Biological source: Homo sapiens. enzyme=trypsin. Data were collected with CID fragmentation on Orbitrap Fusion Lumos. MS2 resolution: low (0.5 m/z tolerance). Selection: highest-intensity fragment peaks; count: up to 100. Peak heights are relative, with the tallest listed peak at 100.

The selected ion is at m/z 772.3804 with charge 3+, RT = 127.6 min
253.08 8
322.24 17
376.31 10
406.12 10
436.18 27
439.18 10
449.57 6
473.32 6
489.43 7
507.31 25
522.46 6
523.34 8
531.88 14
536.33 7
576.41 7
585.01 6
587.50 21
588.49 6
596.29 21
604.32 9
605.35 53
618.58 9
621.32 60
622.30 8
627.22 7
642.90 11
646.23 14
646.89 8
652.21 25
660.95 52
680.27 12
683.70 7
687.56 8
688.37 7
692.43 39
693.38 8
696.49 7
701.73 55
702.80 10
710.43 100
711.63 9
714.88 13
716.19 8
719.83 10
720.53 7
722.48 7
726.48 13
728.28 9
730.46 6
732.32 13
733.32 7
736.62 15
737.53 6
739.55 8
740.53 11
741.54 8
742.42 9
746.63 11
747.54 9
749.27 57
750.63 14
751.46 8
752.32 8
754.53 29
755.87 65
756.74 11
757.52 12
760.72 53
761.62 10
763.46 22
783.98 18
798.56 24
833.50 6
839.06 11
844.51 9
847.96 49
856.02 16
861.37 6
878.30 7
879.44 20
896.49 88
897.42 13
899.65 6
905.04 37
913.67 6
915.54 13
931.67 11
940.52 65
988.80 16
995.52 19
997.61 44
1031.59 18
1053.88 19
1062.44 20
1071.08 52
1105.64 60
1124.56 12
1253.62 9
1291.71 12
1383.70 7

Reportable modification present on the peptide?
Yes. Reportable: a TMT 6/10/11-plex tag on K2.

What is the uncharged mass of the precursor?
The value is 2314.119 Da, the product of (m/z − 1.00728) and 3.

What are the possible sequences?
DK(+229.16)NEQAFEEVFQNANFR (prob. 0.99)

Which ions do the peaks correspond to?
322.24 → y2
436.18 → y3
473.32 → b2
507.31 → y4
531.88 → b7++
587.50 → b3 or b8-H2O++
596.29 → b8++
604.32 → y5-NH3
621.32 → y5
622.30 → y5 isotope
627.22 → y10++
660.95 → b9++
710.43 → b10++
732.32 → y6-NH3
733.32 → y6-NH3 isotope
736.62 → y12++
749.27 → y6
783.98 → b11++
839.06 → b12-H2O++
844.51 → b5
847.96 → b12++
879.44 → y7-NH3
896.49 → y7
897.42 → y7 isotope
905.04 → b13++
915.54 → b6
931.67 → b14-H2O++
940.52 → b14++
995.52 → y8
997.61 → b15++
1071.08 → b16++
1124.56 → y9
1253.62 → y10
1383.70 → y11-NH3

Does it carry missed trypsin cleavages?
1, on the C-terminal side of K2.

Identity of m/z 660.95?
m/z 660.95 is identified as b9++, representing the first 9 residues (DKNEQAFEE), charge 2+.

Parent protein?
Replication protein A 70 kDa DNA-binding subunit (RPA1, P27694), residues 552 to 568.